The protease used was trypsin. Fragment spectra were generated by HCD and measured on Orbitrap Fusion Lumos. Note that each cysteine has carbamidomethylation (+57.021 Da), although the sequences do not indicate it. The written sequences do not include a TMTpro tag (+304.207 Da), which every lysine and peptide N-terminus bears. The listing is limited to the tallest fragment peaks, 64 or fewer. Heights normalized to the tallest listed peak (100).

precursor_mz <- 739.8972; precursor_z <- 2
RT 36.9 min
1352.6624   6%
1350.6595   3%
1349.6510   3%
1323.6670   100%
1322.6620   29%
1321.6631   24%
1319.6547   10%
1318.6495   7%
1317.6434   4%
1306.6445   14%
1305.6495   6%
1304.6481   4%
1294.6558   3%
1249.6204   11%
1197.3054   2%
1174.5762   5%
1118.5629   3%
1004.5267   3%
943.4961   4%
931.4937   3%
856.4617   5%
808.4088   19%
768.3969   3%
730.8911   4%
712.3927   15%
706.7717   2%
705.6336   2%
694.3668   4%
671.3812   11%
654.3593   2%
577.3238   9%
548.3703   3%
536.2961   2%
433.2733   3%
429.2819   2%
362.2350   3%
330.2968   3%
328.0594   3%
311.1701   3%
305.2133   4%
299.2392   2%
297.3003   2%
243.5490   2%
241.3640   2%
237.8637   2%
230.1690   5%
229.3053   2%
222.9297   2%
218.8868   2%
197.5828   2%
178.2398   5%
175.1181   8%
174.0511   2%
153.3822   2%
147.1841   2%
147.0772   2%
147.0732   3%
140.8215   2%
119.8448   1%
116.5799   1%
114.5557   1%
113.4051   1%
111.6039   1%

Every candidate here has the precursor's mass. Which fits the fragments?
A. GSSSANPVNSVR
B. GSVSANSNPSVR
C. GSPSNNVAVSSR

Answer: A

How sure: confident, 99%
Assigned peaks:
y1	175.1181
tag ion	305.2133
b1	362.2350
b3	536.2961
y6-NH3	654.3593
y6	671.3812
b5	694.3668
precursor-H2O^2+	730.8911
y7-NH3	768.3969
b6	808.4088
y8	856.4617
y9	943.4961
b8	1004.5267
b9	1118.5629